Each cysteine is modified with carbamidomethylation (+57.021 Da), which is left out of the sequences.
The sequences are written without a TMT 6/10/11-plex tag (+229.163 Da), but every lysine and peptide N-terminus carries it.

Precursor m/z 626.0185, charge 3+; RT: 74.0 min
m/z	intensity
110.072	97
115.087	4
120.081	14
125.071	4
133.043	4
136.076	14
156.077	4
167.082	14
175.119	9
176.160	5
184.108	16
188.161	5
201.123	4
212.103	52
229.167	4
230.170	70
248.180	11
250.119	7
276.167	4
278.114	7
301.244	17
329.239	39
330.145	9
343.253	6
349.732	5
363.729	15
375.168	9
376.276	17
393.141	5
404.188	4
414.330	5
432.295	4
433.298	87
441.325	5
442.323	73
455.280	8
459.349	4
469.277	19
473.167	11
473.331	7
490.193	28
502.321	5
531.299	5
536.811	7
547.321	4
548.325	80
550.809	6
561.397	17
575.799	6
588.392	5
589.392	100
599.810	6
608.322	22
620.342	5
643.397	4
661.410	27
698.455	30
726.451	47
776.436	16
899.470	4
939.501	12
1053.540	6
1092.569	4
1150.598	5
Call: VLFHPNYDIN[+0.9840]GK
Assignment confidence: 0.99
Calculated monoisotopic mass: 1875.0296 Da; Precursor mass error: +2.2 ppm; Intensity explained: 86%; Bond coverage: 11 of 11; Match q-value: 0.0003; Protein match: Complement factor B (CFB, A0ABI7YSR0); Organism: Felis catus; Neutral mass: 1875.034 Da
Identified fragments: 110.072 (imm. H); 120.081 (imm. F); 136.076 (imm. Y); 184.108 (internal-PN-CO); 212.103 (internal-PN); 230.170 (whole tag); 250.119 (internal-NY-CO); 278.114 (internal-NY); 301.244 (a1); 329.239 (b1); 363.729 (b4^2+); 375.168 (internal-PNY); 376.276 (y1); 393.141 (internal-NYD); 414.330 (a2); 433.298 (y2); 442.323 (b2); 469.277 (b6^2+); 490.193 (internal-PNYD); 531.299 (y3-NH3); 548.325 (y3); 550.809 (b7^2+); 561.397 (a3); 575.799 (y8^2+); 589.392 (b3); 599.810 (b8-NH3^2+); 608.322 (b8^2+); 620.342 (prec-NH3^3+); 643.397 (y4-H2O); 661.410 (y4); 698.455 (a4); 726.451 (b4); 776.436 (y5); 939.501 (y6); 1053.540 (y7); 1150.598 (y8)

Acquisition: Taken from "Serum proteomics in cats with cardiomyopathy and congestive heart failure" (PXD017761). organism=Felis catus. Recorded for this sample: material: serum. Digestion of the proteins employed trypsin. MS instrument: Q Exactive.